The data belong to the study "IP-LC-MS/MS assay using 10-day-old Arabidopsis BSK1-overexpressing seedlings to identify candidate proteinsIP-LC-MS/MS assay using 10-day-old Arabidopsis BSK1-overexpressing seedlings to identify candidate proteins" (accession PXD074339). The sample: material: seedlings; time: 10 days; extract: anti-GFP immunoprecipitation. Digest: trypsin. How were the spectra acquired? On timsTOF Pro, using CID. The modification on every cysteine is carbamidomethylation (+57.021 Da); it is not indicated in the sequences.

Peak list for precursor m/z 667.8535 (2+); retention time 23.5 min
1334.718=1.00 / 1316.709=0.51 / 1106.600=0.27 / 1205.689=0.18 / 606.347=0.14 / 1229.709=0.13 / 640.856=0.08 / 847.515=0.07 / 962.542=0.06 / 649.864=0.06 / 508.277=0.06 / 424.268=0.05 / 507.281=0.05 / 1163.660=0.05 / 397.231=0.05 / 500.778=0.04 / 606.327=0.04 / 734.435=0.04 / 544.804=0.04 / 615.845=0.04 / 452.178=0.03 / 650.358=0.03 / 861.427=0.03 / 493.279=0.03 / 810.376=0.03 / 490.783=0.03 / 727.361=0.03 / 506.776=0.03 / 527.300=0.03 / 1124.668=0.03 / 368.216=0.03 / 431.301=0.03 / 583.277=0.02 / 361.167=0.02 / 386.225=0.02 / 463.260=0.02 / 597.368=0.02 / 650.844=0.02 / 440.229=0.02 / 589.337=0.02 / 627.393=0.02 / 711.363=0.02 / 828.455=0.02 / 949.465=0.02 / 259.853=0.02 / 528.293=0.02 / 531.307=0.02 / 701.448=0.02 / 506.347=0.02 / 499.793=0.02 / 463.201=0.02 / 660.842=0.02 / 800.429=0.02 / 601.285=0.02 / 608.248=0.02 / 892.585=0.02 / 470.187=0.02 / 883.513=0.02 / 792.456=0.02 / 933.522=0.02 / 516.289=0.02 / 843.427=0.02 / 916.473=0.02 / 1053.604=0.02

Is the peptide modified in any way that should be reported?
No, nothing to report.

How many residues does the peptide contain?
It has 12 residues.

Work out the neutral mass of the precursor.
It is 1333.692 Da, since (m/z − 1.00728) × 2 gives that value.

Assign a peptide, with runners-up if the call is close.
EVGSDLKVCTVK (firm, 99%)

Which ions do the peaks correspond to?
y5+ = 606.327, y6+ = 734.435, y7+ = 847.515, y7++ = 424.268, y8+ = 962.542, y10+ = 1106.600, b6+ = 601.285, b8+ = 828.455, y9-H2O++ = 516.289, y10-H2O++ = 544.804, b5-H2O+ = 470.187, b6-H2O+ = 583.277, b7-H2O+ = 711.363, parent+ = 1334.718